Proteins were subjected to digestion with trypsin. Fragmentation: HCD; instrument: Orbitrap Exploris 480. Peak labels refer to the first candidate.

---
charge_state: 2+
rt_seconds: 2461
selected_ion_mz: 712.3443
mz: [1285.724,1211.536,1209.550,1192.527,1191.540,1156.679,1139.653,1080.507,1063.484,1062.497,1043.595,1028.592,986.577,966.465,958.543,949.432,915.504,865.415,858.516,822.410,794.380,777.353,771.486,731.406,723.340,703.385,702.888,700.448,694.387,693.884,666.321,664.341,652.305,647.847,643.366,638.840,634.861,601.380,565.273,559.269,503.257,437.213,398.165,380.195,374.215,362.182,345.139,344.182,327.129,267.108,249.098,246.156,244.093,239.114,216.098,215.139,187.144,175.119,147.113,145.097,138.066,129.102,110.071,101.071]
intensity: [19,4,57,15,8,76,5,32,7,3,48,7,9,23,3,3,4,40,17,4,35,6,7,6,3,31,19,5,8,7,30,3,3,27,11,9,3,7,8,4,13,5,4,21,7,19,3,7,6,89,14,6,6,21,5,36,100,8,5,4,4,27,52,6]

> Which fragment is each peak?
175.119 is y_1, 246.156 is y_2, 374.215 is y_3, 503.257 is y_4, 666.321 is y_5, 794.380 is y_6, 865.415 is y_7, 966.465 is y_8, 1080.507 is y_9, 1209.550 is y_10, 215.139 is b_2, 344.182 is b_3, 559.269 is b_5, 777.353 is y_6-NH3, 949.432 is y_8-NH3, 1062.497 is y_9-H2O, 1063.484 is y_9-NH3, 1191.540 is y_10-H2O, 1192.527 is y_10-NH3, 187.144 is a_2, 216.098 is int NT, 244.093 is int EN, 327.129 is int ENT-H2O, 345.139 is int ENT, 101.071 is immonium Q

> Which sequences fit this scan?
1. TIENTAQYEQAR (confidence 99%)
Another precursor seems to contribute: HEIGQSAVNALRK/2 at m/z 711.89, with 147.113 is y_1, 267.108 is b_2, 380.195 is b_3, 437.213 is b_4, 565.273 is b_5, 601.380 is y_5, 652.305 is b_6, 700.448 is y_6, 723.340 is b_7, 771.486 is y_7, 822.410 is b_8, 858.516 is y_8, 986.577 is y_9, 1043.595 is y_10, 1156.679 is y_11, 1285.724 is y_12